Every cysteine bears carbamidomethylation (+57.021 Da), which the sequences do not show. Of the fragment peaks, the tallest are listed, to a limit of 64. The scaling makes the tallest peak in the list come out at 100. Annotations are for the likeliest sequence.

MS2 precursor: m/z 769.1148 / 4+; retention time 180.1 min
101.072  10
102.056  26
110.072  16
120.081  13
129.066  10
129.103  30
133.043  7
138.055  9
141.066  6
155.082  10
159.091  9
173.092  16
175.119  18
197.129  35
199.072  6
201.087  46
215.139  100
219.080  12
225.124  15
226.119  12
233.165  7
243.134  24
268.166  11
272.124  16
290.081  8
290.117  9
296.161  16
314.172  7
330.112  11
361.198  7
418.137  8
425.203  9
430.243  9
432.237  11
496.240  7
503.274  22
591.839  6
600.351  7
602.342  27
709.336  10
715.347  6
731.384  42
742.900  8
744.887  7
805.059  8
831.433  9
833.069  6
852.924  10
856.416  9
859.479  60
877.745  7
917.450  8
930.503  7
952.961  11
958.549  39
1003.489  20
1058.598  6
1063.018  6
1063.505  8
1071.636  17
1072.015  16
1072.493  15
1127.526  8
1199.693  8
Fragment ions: 215.139 is a2+, 859.479 is y7+, 201.087 is internal-AE, 731.384 is y6+, 958.549 is y8+, 602.342 is y5+, 102.056 is a1+, 243.134 is b2+, 503.274 is y4+, 1003.489 is y17++, 175.119 is y1+, 1071.636 is y9+, 173.092 is internal-TA, 110.072 is immonium H, 296.161 is b3-H2O+, 272.124 is internal-AEA, 1072.015 is y18++, 225.124 is b2-H2O+, 219.080 is internal-AM(ox), 952.961 is y16++, 432.237 is y3+, 852.924 is y14++, 101.072 is immonium Q, 155.082 is internal-TA-H2O, 430.243 is y7++, 425.203 is b4-H2O+, 159.091 is immonium W, 290.117 is internal-AM(ox)A, 1063.505 is y18-NH3++, 1127.526 is y19-NH3++, 1199.693 is y10+, 290.081 is internal-EC, 418.137 is internal-CEQ, 805.059 is y21+++, 917.450 is y15++, 744.887 is y12++, 877.745 is y23+++, 496.240 is b5-H2O+, 133.043 is immonium C(cam), 361.198 is y2+, 600.351 is y10++, 314.172 is b3+, 591.839 is y10-NH3++, 1063.018 is y18-H2O++
Putative IDs:
1) ELAEAM(ox)AAQHTAESECEQLVKEVAAWR | 99%
Error: +0.7 ppm
Intensity explained: 77%
Source protein: Nuclear mitotic apparatus protein 1 (NUMA1, Q14980)
Species: Homo sapiens

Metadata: In terms of species, the sample is from Homo sapiens. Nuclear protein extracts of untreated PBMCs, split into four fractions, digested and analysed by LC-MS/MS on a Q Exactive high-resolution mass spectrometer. Experimental condition: material: peripheral blood mononuclear cells; treatment: untreated control; extract: nuclear proteins; method: Q Exactive LC-MS/MS. Digestion: trypsin. The fragmentation method was HCD.